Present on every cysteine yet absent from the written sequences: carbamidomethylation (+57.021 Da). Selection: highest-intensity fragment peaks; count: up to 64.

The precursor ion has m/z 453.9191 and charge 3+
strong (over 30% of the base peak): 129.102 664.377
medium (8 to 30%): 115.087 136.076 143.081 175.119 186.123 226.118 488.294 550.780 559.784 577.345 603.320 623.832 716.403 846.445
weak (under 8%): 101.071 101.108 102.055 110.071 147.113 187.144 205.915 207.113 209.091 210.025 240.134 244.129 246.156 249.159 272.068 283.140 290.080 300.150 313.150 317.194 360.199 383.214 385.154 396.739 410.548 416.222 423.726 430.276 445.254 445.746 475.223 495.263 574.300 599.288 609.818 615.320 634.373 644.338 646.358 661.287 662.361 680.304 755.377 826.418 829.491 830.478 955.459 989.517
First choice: IKECIIDKNAR
Estimated probability: 99%
Molecular formula: C57H102N18O18S
Error: +1.1 ppm
Bonds covered: 10 of 10
Fragment assignments: immonium K = 101.108, immonium E = 102.055, y1 = 175.119, y2 = 246.156, y3 = 360.199, y10+++ = 416.222, y4 = 488.294, y8++ = 495.263, y9-H2O++ = 550.780, y9++ = 559.784, y5 = 603.320, y10-NH3++ = 615.320, y10++ = 623.832, b5 = 644.338, y6 = 716.403, y7 = 829.491, y8 = 989.517

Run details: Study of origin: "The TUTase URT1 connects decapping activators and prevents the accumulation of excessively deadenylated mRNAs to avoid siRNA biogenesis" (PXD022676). organism=Nicotiana tabacum. The sample: material: leaves; treatment: formaldehyde crosslinking; extract: anti-myc immunoprecipitation. The spectra were recorded on Q Exactive.